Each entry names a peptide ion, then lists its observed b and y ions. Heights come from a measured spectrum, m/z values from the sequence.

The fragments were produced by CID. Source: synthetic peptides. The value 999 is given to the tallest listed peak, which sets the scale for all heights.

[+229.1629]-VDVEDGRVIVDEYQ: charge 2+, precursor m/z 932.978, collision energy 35
329.239 70 b1+
444.266 400 b2+
543.334 80 b3+
597.293 30 y10++
672.377 150 b4+
711.349 30 y12++
787.404 999 b5+
844.425 140 b6+
1021.531 30 y8+
1078.553 949 y9+
1193.580 120 y10+
1322.622 90 y11+
1421.691 200 y12+
1536.718 100 y13+

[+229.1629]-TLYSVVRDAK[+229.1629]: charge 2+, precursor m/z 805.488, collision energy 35
331.218 190 b1+
376.276 130 y1+
444.302 160 b2+
447.313 999 y2+
458.793 20 y6++
502.309 40 y7++
524.821 40 b7++
562.340 150 y3+
582.335 240 b8++
583.840 50 y8++
607.365 190 b3+
617.853 50 b9++
640.382 50 y9++
694.397 140 b4+
718.441 360 y4+
793.466 80 b5+
817.509 80 y5+
892.534 110 b6+
916.578 100 y6+
1003.610 230 y7+
1048.635 100 b7+
1163.662 979 b8+
1166.673 250 y8+
1234.699 130 b9+
1279.757 210 y9+

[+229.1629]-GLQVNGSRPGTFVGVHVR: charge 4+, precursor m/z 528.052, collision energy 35
175.119 20 y1+
206.127 60 y3++
255.661 30 y4++
274.187 50 y2+
284.172 100 y5++
287.192 30 b1+
333.706 80 y6++
400.276 220 b2+
407.240 10 y7++
411.246 250 y3+
456.921 10 y13+++
494.936 130 y14+++
510.315 100 y4+
534.801 10 y10++
567.336 679 y5+
569.830 30 b9++
612.852 80 y11++
627.403 120 b4+
645.697 30 b17+++
648.865 290 b11++
656.368 60 y12++
666.405 90 y6+
684.878 420 y13++
722.399 999 b12++
741.900 719 y14++
771.933 180 b13++
791.434 180 y15++
800.444 290 b14++
849.978 100 b15++

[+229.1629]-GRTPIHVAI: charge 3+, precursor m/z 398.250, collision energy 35
132.102 50 y1+
203.139 80 y2+
302.207 10 y3+
377.742 50 b5++
446.272 999 b6++
495.806 859 b7++
531.325 889 b8++

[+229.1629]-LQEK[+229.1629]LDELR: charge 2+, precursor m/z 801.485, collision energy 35
288.203 320 y2+
343.254 90 b1+
417.246 450 y3+
471.313 60 b2+
479.310 40 b4++
501.811 70 y6++
532.273 380 y4+
535.852 40 b5++
566.332 20 y7++
593.366 470 b6++
600.355 190 b3+
630.361 70 y8++
645.357 60 y5+
657.887 220 b7++
714.429 210 b8++
957.613 100 b4+
1002.615 190 y6+
1070.697 90 b5+
1131.657 60 y7+
1185.724 999 b6+
1259.716 120 y8+
1314.767 380 b7+
1427.851 160 b8+

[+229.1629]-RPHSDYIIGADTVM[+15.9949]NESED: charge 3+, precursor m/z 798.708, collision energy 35
350.119 40 y3+
386.271 20 b1+
411.725 180 b5++
479.162 20 y4+
493.256 130 b6++
549.798 579 b7++
593.205 60 y5+
606.340 999 b8++
620.383 10 b3+
634.851 180 b9++
670.370 539 b10++
707.415 20 b4+
727.883 420 b11++
740.240 180 y6+
778.407 300 b12++
822.442 50 b5+
827.941 619 b13++
839.309 30 y7+
901.459 490 b14++
940.356 50 y8+
958.480 170 b15++
985.505 20 b6+
1004.926 10 y18++
1023.002 679 b16++
1055.383 80 y9+
1066.518 200 b17++
1098.589 10 b7+
1126.421 20 y10+
1131.039 20 b18++
1183.442 190 y11+
1296.526 100 y12+
1409.610 20 y13+

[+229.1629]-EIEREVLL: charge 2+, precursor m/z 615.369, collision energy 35
245.186 80 y2+
315.203 10 y5++
344.254 10 y3+
359.213 220 b1+
379.724 210 y6++
436.266 40 y7++
443.745 380 b5++
472.297 140 b2+
473.297 30 y4+
493.279 450 b6++
549.821 999 b7++
601.339 470 b3+
629.398 210 y5+
757.441 60 b4+
758.441 100 y6+
871.525 240 y7+
886.483 30 b5+
985.552 90 b6+
1098.636 30 b7+

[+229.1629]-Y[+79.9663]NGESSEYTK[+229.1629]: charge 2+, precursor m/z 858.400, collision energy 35
376.276 609 y1+
428.734 10 y5++
472.250 50 y6++
473.200 300 b1+
477.323 380 y2+
565.282 20 y8++
587.243 260 b2+
622.304 100 y9++
640.387 929 y3+
644.264 250 b3+
769.429 340 y4+
773.307 999 b4+
860.339 20 b5+
943.493 829 y6+
947.371 50 b6+
1072.536 140 y7+
1076.413 440 b7+
1129.557 320 y8+
1239.477 320 b8+
1243.600 340 y9+
1340.525 110 b9+

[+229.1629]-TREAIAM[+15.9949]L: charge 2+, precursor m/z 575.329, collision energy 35
436.264 500 b6++
487.319 500 b2+
509.781 999 b7++
534.296 500 y5+

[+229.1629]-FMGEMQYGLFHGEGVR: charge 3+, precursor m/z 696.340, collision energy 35
230.629 209 y4++
327.670 296 y6++
331.209 220 y3+
377.239 198 b1+
401.204 187 y7++
457.746 77 y8++
460.251 132 y4+
486.257 274 y9++
508.279 209 b2+
517.273 933 y5+
565.301 209 b3+
567.788 241 y10++
631.817 66 y11++
654.332 999 y6+
761.859 66 y13++
785.873 252 b11++
790.370 55 y14++
801.400 966 y7+
814.384 176 b12++
825.384 439 b5+
855.890 132 y15++
878.905 340 b13++
907.416 143 b14++
914.484 230 y8+
953.442 812 b6+
956.950 187 b15++
971.506 714 y9+
1116.506 143 b7+
1134.569 318 y10+
1173.527 318 b8+
1262.628 44 y11+
1286.611 187 b9+
1433.679 198 b10+

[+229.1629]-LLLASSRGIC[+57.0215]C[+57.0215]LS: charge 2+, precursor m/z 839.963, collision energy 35
343.254 460 b1+
379.165 20 y3+
433.205 10 y7++
456.338 549 b2+
485.816 70 b7++
514.327 40 b8++
539.195 80 y4+
569.422 470 b3+
570.869 150 b9++
612.297 20 y11++
640.460 340 b4+
650.884 110 b10++
652.279 10 y5+
668.839 30 y12++
709.301 80 y6+
727.492 170 b5+
730.899 719 b11++
787.441 999 b12++
814.524 50 b6+
865.402 70 y7+
952.434 160 y8+
970.625 110 b7+
1027.646 30 b8+
1039.466 390 y9+
1110.503 659 y10+
1140.730 210 b9+
1223.587 559 y11+
1300.761 70 b10+
1336.671 539 y12+
1460.792 20 b11+

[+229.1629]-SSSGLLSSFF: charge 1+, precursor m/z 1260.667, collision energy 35
404.234 40 b2+
491.266 90 b3+
548.288 350 b4+
661.372 999 b5+
713.387 20 y6+
774.456 999 b6+
861.488 699 b7+
944.472 20 y9+
948.520 539 b8+
1095.588 440 b9+

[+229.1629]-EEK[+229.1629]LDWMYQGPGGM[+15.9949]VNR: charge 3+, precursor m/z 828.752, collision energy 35
359.213 30 b1+
423.260 30 b3++
466.224 20 y9++
479.802 40 b4++
488.255 70 b2+
537.316 999 b5++
592.287 20 y5+
630.355 180 b6++
649.309 10 y6+
695.876 300 b7++
706.316 10 y12++
746.361 80 y7+
763.829 90 y13++
777.407 280 b8++
803.383 150 y8+
820.371 30 y14++
841.437 210 b9++
845.513 20 b3+
869.947 200 b10++
918.474 30 b11++
931.441 50 y9+
946.984 30 b12++
958.597 10 b4+
975.495 40 b13++
999.000 20 y15++
1049.013 20 b14++
1063.522 20 y16++
1073.624 40 b5+
1094.505 60 y10+
1098.547 20 b15++
1155.569 50 b16++
1225.545 20 y11+
1259.704 10 b6+
1390.744 10 b7+
1411.625 140 y12+